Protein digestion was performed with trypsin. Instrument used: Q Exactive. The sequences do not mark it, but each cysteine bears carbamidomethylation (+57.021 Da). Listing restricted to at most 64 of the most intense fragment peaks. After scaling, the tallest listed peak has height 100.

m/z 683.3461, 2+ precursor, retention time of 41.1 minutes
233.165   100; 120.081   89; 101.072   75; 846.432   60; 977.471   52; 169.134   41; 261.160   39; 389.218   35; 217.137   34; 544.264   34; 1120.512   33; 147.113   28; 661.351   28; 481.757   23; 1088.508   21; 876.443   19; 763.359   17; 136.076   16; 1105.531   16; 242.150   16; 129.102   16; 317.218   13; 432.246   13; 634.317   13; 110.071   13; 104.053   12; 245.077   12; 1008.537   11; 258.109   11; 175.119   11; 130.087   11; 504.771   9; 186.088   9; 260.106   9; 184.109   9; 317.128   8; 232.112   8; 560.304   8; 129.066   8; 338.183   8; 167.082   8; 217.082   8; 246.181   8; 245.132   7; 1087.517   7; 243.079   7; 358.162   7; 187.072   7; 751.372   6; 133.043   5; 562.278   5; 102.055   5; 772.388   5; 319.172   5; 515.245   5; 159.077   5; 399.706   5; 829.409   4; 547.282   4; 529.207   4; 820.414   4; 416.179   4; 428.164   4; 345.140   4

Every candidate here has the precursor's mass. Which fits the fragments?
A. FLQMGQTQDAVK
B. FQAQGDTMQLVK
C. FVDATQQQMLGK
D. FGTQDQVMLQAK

A

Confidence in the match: firm, 99%
Assignments:
immonium Q	101.07
immonium M	104.05
immonium F	120.08
y1-H2O	129.10
y1-NH3	130.09
y1	147.11
int DA-CO	159.08
int GQ	186.09
int DA	187.07
int QM-CO	232.11
a2	233.17
int LQ	242.15
y2	246.18
int QM	260.11
b2	261.16
int QMG	317.13
y3	317.22
int TQD	345.14
b3	389.22
int TQDA	416.18
y4	432.25
y10-H2O++	544.26
y5	560.30
y6	661.35
y7-NH3	772.39
y8-NH3	829.41
y8	846.43
y9	977.47
y10-H2O	1087.52
y10-NH3	1088.51
y10	1105.53
b10	1120.51